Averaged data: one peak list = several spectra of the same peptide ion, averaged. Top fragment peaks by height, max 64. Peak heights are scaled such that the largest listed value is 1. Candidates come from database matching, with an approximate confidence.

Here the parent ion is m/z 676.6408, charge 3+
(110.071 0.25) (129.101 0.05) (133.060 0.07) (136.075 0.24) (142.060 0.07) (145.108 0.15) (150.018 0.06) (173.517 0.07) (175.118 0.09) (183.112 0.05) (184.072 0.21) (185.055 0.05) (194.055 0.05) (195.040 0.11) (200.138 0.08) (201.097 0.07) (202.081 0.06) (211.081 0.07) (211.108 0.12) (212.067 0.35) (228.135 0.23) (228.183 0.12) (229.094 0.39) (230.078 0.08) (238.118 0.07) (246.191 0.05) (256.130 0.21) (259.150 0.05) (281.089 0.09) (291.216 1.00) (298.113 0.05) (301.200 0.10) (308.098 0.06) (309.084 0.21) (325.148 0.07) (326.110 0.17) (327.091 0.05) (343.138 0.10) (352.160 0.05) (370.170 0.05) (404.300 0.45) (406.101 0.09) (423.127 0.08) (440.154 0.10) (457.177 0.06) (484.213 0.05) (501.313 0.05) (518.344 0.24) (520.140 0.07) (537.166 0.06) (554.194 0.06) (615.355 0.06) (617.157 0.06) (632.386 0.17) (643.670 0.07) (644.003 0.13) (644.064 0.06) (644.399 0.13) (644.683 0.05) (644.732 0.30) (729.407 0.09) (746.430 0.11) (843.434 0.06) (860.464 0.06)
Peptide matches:
* [iTRAQ4plex]-NEDC[Carbamidomethyl]YNNNNNNNIK[iTRAQ4plex] (0.99)
Elemental formula: C75[13C]6H126N26[15N]2O31S
Calculated monoisotopic mass: 2026.9007 Da
Matched intensity: 35%
Backbone bonds with an ion: 7 of 13
Stretches of unproven order: E2-N8
Annotation:
291.216  y1
404.300  y2
518.344  y3
632.386  y4
746.430  y5
860.464  y6
259.150  b1
501.313  y3-NH3
615.355  y4-NH3
729.407  y5-NH3
343.138  internal NNN
457.177  internal NNNN
136.075  imm Y
145.108  cleaved tag

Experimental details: The biological material was derived from Plasmodium falciparum. The data were collected using HCD fragmentation.